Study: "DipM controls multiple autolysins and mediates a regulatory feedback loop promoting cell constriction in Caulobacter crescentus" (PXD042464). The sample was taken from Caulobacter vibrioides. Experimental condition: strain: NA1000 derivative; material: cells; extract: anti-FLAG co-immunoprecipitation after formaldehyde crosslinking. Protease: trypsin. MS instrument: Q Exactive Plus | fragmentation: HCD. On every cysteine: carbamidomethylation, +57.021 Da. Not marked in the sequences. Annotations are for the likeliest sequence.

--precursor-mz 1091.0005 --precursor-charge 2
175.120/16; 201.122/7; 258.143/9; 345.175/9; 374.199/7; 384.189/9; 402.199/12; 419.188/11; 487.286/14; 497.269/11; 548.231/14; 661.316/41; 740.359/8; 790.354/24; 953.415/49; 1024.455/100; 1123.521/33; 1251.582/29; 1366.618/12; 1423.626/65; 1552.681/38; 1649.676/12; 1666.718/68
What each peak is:
y(1)	175.120
internal LS	201.122
b(3)	258.143
b(4)	345.175
b(5)-18	384.189
b(5)	402.199
y(3)	419.188
b(6)-18	497.269
y(4)	548.231
y(5)	661.316
b(8)-18	740.359
y(6)	790.354
y(7)	953.415
y(8)	1024.455
y(9)	1123.521
y(10)	1251.582
y(11)	1366.618
y(12)	1423.626
y(13)	1552.681
y(14)-17	1649.676
y(14)	1666.718
Suggested sequence: SGLSGLNEGDQVAYELEEDR (very strong, 99%)
Molecular formula: C90H141N25O38; Calculated mass: 2179.9869 Da; Mass error: -0.2 ppm; Share of listed intensity explained: 96%; Bond coverage: 16 of 19; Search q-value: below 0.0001; Protein match: Cold shock protein (cspC, D9HP82); Taxon: Caulobacter vibrioides; Order taken from the database: S1-L3, E18-D19